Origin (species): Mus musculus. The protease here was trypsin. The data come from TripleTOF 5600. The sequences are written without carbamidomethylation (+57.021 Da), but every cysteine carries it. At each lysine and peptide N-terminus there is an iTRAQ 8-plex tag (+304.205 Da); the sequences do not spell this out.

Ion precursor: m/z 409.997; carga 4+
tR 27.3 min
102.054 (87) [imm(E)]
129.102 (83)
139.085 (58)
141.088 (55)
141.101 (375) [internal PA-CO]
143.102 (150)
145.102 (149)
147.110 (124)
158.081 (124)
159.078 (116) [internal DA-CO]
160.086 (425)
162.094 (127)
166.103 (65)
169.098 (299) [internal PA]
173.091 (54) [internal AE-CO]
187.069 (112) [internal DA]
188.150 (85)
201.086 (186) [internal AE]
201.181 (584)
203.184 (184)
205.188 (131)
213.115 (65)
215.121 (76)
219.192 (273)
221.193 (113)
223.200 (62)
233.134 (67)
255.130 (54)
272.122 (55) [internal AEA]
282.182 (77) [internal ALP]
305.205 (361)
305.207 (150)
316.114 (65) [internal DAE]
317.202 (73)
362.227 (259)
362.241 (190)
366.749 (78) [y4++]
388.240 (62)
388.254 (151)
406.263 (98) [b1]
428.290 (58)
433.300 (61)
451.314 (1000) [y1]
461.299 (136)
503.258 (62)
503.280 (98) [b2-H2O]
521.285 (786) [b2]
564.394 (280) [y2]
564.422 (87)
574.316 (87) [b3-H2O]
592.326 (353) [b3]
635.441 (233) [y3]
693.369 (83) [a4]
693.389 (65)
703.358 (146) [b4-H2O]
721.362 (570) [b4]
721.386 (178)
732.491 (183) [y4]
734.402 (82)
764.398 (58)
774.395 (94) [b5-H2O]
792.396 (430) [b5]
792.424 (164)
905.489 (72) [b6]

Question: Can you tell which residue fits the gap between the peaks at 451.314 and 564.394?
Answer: Gap 113.080: leucine or isoleucine (L/I), residue mass 113.084.

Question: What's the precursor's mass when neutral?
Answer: 1635.959 Da. Working: subtract the proton mass 1.00728 from the m/z, then multiply by 4.

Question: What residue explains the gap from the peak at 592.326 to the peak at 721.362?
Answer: Difference 129.036, in line with glutamate (E) (residue mass 129.043).

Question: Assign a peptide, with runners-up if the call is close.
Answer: TDAEALPALK (0.99)

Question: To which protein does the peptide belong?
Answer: Bifunctional 3'-phosphoadenosine 5'-phosphosulfate synthase 1 (Papss1, Q60967), residues 249 to 258.

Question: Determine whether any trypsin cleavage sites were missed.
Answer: The peptide contains none.